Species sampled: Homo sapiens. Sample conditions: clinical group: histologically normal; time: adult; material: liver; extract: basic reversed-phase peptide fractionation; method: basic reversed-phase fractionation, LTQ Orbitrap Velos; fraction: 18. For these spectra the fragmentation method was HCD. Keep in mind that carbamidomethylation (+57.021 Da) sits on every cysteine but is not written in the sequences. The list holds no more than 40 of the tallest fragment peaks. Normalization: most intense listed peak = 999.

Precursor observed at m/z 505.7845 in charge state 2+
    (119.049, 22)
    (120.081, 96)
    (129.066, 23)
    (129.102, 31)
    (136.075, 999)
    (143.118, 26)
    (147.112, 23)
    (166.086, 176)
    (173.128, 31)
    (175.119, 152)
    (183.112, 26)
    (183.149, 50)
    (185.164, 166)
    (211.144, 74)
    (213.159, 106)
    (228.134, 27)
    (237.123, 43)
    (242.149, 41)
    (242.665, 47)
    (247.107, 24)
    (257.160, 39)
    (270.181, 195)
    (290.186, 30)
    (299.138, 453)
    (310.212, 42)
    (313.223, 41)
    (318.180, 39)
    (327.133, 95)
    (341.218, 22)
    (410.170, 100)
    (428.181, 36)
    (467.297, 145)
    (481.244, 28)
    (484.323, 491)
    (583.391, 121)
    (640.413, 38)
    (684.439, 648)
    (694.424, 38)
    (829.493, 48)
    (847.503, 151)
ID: YYTVPLVR
Reliability: very strong
Alternatives: none
Modifications: none | Error: -5.2 ppm | Matched intensity: 80% | Backbone bonds with an ion: 5 of 7 | Taxon: Homo sapiens | Observed mass: 1009.554 Da
Marked peaks:
175.119	y1
484.323	y4
242.665	y4++
583.391	y5
684.439	y6
847.503	y7
327.133	b2
428.181	b3
257.160	y2-NH3
467.297	y4-NH3
829.493	y7-H2O
410.170	b3-H2O
299.138	a2
183.149	int. PL-CO
185.164	int. LV-CO
211.144	int. PL
213.159	int. LV
310.212	int. VPL
136.075	immonium Y